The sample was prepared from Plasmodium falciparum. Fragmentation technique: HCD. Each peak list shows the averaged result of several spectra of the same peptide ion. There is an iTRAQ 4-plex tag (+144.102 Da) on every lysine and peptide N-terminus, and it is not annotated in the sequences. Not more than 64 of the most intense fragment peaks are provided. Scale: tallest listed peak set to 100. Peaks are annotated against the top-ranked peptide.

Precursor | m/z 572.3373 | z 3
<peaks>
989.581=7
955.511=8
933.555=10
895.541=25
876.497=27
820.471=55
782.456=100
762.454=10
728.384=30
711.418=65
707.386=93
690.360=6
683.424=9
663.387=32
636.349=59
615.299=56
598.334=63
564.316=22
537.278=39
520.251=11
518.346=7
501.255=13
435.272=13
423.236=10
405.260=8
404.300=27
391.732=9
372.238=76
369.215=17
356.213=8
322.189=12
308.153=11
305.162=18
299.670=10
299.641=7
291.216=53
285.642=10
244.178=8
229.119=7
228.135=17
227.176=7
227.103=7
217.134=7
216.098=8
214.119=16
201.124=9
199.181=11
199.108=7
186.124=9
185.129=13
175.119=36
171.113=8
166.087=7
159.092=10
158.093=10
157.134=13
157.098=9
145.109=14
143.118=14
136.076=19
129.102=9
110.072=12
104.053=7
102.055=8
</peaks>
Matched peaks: 102.06 = imm E; 143.12 = int AV-CO; 145.11 = intact tag; 157.13 = int LA-CO; 158.09 = y(1)-NH3; 171.11 = int AV; 175.12 = y(1); 185.13 = int LA; 186.12 = int VN-CO; 199.11 = int PE-CO; 199.18 = int IL-CO; 214.12 = int VN; 216.10 = int NT; 227.10 = int PE; 227.18 = int IL; 244.18 = b(1); 305.16 = y(2)-NH3; 322.19 = y(2); 372.24 = b(2); 423.24 = y(3); 520.25 = y(4)-NH3; 537.28 = y(4); 598.33 = b(4); 636.35 = y(5); 663.39 = y(12)-H2O++; 683.42 = a(5); 690.36 = y(6)-NH3; 707.39 = y(6); 711.42 = b(5); 782.46 = b(6); 820.47 = y(7); 895.54 = b(7); 933.56 = y(8)
Leading candidate: VQPELAILAVNTFR (confidence 99%)
PTMs: only the fixed ones
Matched intensity: 65%
Bonds covered: 12 of 13
Order not fixed by the main ion series: P3-E4